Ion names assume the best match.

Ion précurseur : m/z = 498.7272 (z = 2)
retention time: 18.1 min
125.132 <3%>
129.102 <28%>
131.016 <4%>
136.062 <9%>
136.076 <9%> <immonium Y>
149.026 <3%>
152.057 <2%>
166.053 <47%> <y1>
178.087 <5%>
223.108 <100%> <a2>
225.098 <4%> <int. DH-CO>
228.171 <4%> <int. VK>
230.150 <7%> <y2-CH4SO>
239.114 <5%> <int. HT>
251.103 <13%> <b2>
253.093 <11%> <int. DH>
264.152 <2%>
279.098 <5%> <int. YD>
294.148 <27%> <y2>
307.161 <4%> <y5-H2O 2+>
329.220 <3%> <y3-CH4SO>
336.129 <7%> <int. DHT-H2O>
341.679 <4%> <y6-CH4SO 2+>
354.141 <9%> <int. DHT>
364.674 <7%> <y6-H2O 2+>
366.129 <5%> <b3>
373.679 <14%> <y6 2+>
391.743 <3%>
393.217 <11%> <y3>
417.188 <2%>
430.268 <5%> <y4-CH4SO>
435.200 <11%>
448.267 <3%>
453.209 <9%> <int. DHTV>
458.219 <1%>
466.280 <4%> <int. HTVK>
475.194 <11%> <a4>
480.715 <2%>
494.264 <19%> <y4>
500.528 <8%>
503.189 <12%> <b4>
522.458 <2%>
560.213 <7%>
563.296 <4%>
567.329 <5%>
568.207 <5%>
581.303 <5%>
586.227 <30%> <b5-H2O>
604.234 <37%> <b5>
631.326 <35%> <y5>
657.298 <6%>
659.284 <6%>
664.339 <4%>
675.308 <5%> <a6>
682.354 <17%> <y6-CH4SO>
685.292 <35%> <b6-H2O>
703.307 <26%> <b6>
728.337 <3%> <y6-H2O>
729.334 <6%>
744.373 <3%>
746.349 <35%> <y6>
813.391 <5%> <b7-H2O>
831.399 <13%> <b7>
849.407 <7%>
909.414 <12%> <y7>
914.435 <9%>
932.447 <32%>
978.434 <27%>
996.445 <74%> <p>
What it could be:
1) SYDHTVKM(ox) (confidence 99%)
PTMs: oxidation on M8
Molecular formula: C42H65N11O15S
Theoretical neutral mass: 995.4382 Da
Precursor mass error: +1.6 ppm
Explained intensity: 76%
Cleavages seen: 7 of 7
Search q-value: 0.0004
Protein: U3 small nucleolar RNA-associated protein 15 homolog (UTP15, Q8TED0)
Location: 184-191
Measured neutral mass: 995.440 Da

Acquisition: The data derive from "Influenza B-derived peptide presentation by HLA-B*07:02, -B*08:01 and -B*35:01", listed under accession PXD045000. Species sampled: Homo sapiens. The sample: strain: C1R.B*35:01; material: B-lymphoblastoid cells; genotype: transfected with HLA-B*35:01; treatment: uninfected; extract: HLA class I peptides immunopurified with W6/32 antibody; fraction: pool 9. Which protease was used? None; the peptides were measured undigested. The mass spectrometer used for acquisition was Q Exactive.